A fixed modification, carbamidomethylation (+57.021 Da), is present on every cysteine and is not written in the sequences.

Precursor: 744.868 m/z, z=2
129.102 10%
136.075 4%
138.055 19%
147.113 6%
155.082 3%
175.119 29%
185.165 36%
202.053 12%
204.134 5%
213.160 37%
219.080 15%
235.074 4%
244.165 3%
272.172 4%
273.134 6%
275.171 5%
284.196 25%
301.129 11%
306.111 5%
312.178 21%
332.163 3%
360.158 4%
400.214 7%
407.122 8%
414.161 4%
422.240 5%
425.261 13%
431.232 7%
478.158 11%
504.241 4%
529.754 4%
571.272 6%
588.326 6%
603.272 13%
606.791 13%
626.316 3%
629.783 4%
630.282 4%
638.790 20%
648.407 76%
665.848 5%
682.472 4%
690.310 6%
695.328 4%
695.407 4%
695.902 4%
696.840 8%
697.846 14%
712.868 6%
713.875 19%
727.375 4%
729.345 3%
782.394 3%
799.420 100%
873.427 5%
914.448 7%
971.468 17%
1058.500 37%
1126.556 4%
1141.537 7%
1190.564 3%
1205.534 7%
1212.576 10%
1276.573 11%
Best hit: VLAM(+15.99)SGDPNYLHR
Confidence: confident, 99%
Molecular formula: C64H101N19O20S; Monoisotopic mass: 1487.7191 Da; Share of listed intensity explained: 65%; Protein match: Serine/threonine-protein phosphatase 2A 65 kDa regulatory subunit A alpha isoform (PPP2R1A, P30153); Residues: 486-498; Observed mass: 1487.721 Da; Stretches of unproven order: P8-N9
Annotated peaks:
799.420 y6
1058.500 y9
213.160 b2
185.165 a2
175.119 y1
284.196 b3
312.178 y2
638.790 y11++
971.468 y8
219.080 internal AM(+15.99)
606.791 y11-CH4SO++
425.261 y3
603.272 y10++
1276.573 y11
1212.576 y11-CH4SO
407.122 internal M(+15.99)SGD
1205.534 y10
914.448 y7
1141.537 y10-CH4SO
431.232 b4
400.214 y6++
690.310 b7
588.326 y4
571.272 y10-CH4SO++
712.868 prec-CH4SO++
306.111 internal AM(+15.99)S
235.074 internal M(+15.99)S
630.282 y11-NH3++
695.328 y12++
136.075 immonium Y
629.783 y11-H2O++
529.754 y9++
626.316 b7-CH4SO
332.163 internal LAM(+15.99)
782.394 y6-NH3

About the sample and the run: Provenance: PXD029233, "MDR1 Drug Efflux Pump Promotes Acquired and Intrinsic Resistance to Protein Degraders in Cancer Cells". Source organism: Homo sapiens. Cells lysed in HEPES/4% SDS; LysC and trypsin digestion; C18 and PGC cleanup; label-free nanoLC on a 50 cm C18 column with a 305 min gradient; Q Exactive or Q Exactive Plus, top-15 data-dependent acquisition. The sample: strain: SUM159; material: cancer cells; resistance: MZ1-resistant; extract: total proteome. Digest: trypsin. The spectra were recorded with HCD fragmentation.